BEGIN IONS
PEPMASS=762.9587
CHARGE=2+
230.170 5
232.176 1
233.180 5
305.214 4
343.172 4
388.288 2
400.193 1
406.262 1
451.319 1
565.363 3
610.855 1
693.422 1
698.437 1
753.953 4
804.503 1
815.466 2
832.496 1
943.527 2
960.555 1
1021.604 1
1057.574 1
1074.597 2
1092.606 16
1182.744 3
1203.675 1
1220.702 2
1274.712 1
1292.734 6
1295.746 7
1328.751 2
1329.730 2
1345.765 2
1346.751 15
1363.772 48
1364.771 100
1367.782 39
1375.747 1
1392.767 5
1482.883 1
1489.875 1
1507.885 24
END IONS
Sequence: [+42.0106]-SGRGK[+304.2071]QGGK[+304.2071]
Chance of being right: 90%
Theoretical neutral mass: 1523.9029 Da; Precursor mass error: -0.0 ppm; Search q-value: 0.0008; Neutral mass: 1523.903 Da; Residues the ladder does not order: G2-R3
Explained peaks:
753.953 → precursor-H2O++
343.172 → b3
305.214 → whole tag
565.363 → y3
1182.744 → y6
815.466 → b5-NH3
943.527 → b6-NH3
1074.597 → b8
451.319 → y1
832.496 → b5
693.422 → y4
400.193 → b4
804.503 → a5
698.437 → y8++
1057.574 → b8-NH3
960.555 → b6

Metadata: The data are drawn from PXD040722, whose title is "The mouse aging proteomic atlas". This sample is of Mus musculus origin. Conditions of this sample: strain: C57BL/6J; genotype: wild type; mixed in run: ages 6, 15, 24 and 30 months. Digestion enzyme: trypsin. Spectrometer: Orbitrap Fusion Lumos.